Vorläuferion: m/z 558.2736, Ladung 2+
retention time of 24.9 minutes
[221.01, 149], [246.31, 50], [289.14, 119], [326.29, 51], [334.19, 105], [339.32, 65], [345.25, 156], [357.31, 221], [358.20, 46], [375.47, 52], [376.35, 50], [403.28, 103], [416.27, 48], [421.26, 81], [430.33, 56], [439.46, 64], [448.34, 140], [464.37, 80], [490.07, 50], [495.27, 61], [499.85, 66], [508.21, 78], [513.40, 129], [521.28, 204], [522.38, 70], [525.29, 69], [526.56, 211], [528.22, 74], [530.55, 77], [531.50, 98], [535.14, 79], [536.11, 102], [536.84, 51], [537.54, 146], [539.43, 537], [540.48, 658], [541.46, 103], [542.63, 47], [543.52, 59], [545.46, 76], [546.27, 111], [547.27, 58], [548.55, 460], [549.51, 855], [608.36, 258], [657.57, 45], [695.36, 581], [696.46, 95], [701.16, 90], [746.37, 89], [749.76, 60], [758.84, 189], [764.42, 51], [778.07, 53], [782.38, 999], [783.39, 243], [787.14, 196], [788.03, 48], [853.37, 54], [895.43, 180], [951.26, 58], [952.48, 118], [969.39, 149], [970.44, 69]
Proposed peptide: YGLSSSGM(+15.99)AVK (confidence 99%)
Mods: oxidation on M8
Formula: C47H78N12O17S
Precursor error: -0.2 ppm
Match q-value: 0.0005
Observed mass: 1114.533 Da
Residues the ladder does not order: M8-A9
Assignments:
ion	m/z
b2	221.01
y2	246.31
b3	334.19
b4-H2O	403.28
b4	421.26
y9 2+	448.34
y4	464.37
b5	508.21
y5	521.28
y5 iso1	522.38
precursor-H2O 2+	549.51
y6	608.36
y7	695.36
y7 iso1	696.46
y8-H2O	764.42
y8	782.38
y8 iso1	783.39
y9	895.43
y10	952.48
b10	969.39
b10 iso1	970.44

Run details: The specimen is from Magallana gigas. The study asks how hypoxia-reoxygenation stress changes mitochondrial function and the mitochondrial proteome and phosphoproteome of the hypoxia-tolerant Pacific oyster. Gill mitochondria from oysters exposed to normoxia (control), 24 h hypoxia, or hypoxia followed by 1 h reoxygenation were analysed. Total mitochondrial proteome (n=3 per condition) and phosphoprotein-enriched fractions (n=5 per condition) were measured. Experimental condition: material: gill mitochondria. The sample was digested using trypsin. Which fragmentation method? CID. Expect fragment mass errors of up to 0.5 m/z.